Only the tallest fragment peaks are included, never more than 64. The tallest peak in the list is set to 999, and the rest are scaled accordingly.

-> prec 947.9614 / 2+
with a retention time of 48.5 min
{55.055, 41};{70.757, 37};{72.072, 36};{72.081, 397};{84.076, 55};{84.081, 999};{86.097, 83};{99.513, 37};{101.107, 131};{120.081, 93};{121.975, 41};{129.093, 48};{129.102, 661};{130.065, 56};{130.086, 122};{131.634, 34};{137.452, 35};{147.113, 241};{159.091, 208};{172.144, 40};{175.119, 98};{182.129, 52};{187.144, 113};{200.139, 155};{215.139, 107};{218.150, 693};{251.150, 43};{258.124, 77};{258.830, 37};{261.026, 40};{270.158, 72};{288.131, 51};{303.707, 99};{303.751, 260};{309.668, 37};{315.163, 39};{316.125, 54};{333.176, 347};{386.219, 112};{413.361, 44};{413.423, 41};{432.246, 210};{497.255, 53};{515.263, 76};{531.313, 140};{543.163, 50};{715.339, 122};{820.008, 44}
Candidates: {"KAWESLSFNEGDVVDAK": "99%"}
Modifications: none; Molecular formula: C84H127N21O29; Calculated mass: 1893.9109 Da; Precursor mass error: -1.4 ppm; Backbone bonds with an ion: 8 of 16; Observed mass: 1893.908 Da
Interpreted peaks:
147.113: y1
218.150: y2
333.176: y3
432.246: y4
531.313: y5
200.139: b2
386.219: b3
515.263: b4
129.102: y1-H2O
130.086: y1-NH3
315.163: y3-H2O
182.129: b2-H2O
497.255: b4-H2O
101.107: a1
172.144: a2
258.124: int. AW
72.081: imm. V
84.081: imm. K-NH3
86.097: imm. L/I
120.081: imm. F
159.091: imm. W

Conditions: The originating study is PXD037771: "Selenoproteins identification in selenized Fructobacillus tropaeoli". Species of origin: Fructobacillus tropaeoli. Cell-free extract separated by SEC (Superdex 200) with ICP-MS detection of Se; main peak collected, reduced (DTT), alkylated (iodoacetamide), trypsin digested on filter; nanoLC C18 90 min gradient, Q Exactive HF MS/MS. The sample: strain: CRL 2034; material: cell-free extract; medium: MRSf; time: 24 h growth; extract: size-exclusion chromatography selenium peak fraction, trypsin digest. The proteins underwent trypsin digestion. The spectra come from Q Exactive HF, and fragmentation was by HCD.